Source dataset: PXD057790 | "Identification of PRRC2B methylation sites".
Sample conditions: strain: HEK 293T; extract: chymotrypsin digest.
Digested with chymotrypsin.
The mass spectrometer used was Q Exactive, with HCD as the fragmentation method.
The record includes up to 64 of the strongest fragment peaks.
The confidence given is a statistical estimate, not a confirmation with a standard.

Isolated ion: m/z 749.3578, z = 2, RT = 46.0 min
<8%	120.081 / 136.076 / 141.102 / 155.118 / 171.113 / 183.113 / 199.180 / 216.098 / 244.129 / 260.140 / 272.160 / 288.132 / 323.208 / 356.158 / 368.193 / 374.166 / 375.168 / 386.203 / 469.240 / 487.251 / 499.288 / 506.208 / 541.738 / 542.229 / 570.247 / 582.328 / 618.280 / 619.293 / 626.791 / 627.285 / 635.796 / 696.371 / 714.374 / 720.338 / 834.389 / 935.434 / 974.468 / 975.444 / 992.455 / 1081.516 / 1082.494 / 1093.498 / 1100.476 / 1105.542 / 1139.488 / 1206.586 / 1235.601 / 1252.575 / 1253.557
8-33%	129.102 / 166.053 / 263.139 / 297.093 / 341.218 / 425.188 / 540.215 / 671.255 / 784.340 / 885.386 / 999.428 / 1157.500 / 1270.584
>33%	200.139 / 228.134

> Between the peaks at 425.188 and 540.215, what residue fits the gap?
Between the peaks lies a gap of 115.027, matching aspartate (D), for which the residue mass is 115.027.

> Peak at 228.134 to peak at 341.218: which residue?
The residue mass of leucine or isoleucine (L/I) is 113.084, which matches the gap of 113.084.

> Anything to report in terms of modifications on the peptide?
Yes, this peptide carries oxidation on M13.

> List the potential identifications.
NILGTNTIMDKMM[+15.9949], probability 95%

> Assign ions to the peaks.
200.139 a2, 228.134 b2, 671.255 y5, 1157.500 y10, 1270.584 y11, 341.218 b3, 540.215 y4, 784.340 y6, 425.188 y3, 166.053 y1, 885.386 y7, 297.093 y2, 999.428 y8, 1093.498 y10-64, 1100.476 y9, 1139.488 y10-18, 626.791 y11-18^2+, 1206.586 y11-64, 375.168 int MDK, 627.285 y11-17^2+, 1253.557 y11-17, 1252.575 y11-18, 506.208 int MDKM, 244.129 int DK, 935.434 y8-64, 323.208 b3-18, 541.738 y9-18^2+, 216.098 int TN, 720.338 y6-64, 374.166 int GTNT, 714.374 b7, 386.203 int LGTN, 272.160 int LGT, 696.371 b7-18, 570.247 y10-18^2+, 171.113 int LG, 542.229 y9-17^2+, 499.288 b5, 635.796 y11^2+